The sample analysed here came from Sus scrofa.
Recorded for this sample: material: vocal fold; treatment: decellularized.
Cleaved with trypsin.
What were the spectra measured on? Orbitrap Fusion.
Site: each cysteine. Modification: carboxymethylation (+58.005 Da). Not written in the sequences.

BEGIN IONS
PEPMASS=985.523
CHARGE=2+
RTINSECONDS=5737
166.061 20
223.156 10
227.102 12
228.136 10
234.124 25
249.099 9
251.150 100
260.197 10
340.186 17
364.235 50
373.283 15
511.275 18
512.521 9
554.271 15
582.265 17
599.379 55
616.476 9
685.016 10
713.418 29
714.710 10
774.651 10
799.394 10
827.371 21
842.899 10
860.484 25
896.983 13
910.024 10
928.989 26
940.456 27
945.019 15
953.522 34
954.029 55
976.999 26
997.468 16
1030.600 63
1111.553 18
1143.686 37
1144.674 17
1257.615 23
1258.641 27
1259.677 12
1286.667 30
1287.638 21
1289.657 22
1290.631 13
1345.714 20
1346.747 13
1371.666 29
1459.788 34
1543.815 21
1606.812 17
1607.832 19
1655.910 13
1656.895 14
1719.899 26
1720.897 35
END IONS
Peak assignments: 260.197 y_2 +LK; 373.283 y_3 +L; 599.379 y_5 +PE; 713.418 y_6 +N; 860.484 y_7 +F; 1030.600 y_9 +GL; 1143.686 y_10 +I; 1345.714 y_12 +SD; 1459.788 y_13 +N; 1606.812 y_14 +M[+15.9949]; 1719.899 y_15 +L; 928.989 y_16 2+ +H; 251.150 b_2 +IH; 364.235 b_3 +L; 511.275 b_4 +M[+15.9949]; 827.371 b_7 +NSD; 940.456 b_8 +I; 997.468 b_9 +G; 1257.615 b_11 +LF; 1371.666 b_12 +N; 799.394 b_14 2+ +PE; 1655.910 y_15-CH4SO; 896.983 y_16-CH4SO 2+; 223.156 a_2; 953.522 precursor-CH4SO 2+; 976.999 precursor-NH3 2+; 227.102 PE internal; 340.186 PEL internal; 954.029 precursor-CH4SO 2+ isotope; 1720.897 y_15 isotope
Possible sequences:
1. IHLM[+15.9949]NSDIGLFNPELLK (confidence 0.99)
Modifications: oxidation on M4; Formula: C89H144N22O26S; Cleavages seen: 13 of 16; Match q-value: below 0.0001; From protein: BPI fold containing family B member 1 (BPIFB1, A0A4X1T1S8); Protein positions: 402-418; Residues the ladder does not order: S6-D7, P13-E14, L16-K17